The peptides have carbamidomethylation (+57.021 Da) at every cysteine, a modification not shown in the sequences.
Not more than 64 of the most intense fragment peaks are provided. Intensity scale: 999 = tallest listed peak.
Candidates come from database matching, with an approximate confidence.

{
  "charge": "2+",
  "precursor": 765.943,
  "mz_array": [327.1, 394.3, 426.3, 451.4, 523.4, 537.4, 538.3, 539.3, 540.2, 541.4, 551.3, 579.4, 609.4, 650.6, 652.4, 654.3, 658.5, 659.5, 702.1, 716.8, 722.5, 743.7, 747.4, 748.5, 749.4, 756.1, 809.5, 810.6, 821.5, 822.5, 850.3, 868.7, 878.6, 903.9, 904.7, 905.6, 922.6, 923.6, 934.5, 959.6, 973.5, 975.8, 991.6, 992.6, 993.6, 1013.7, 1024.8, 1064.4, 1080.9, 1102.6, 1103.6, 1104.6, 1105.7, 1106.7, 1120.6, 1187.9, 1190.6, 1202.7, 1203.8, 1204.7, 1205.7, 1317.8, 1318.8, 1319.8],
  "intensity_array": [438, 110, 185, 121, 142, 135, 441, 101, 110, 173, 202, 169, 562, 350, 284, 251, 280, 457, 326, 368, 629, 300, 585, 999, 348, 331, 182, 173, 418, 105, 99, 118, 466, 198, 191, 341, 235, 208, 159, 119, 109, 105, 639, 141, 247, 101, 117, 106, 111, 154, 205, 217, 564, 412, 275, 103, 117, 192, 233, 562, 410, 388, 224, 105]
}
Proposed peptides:
#1 NVIVNGLVLASDGQK[Label:2H(4)] - almost certain, 99%
Modifications: a SILAC label on K15; Explained intensity: 49%; Bonds covered: 10 of 14; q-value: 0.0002; Taxon: Homo sapiens; Observed mass: 1529.871 Da; Order not shown by the fragments: N1-V2, D12-K15
What each peak is:
mz,ion
991.6,y10
722.5,y7
1105.7,y11
1204.7,y12
609.4,y6
659.5,y13++
538.3,y5
327.1,b3
821.5,y8
1106.7,y11 isotope
1205.7,y12 isotope
1317.8,y13
905.6,b9-NH3
993.6,b10
922.6,b9
1318.8,y13 isotope
426.3,b4
809.5,b8
579.4,b6-H2O
934.5,y9
523.4,b5-NH3
992.6,y10 isotope
451.4,y4
540.2,b5
822.5,y8 isotope
539.3,y5 isotope

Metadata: The sample material stems from Homo sapiens. Sample details: strain: Flp-In T-REx 293; material: cells; time: 3 h induction. The protein sample was treated with trypsin for digestion. Instrument: LTQ Orbitrap Elite. Fragment m/z values are accurate only to about 0.5.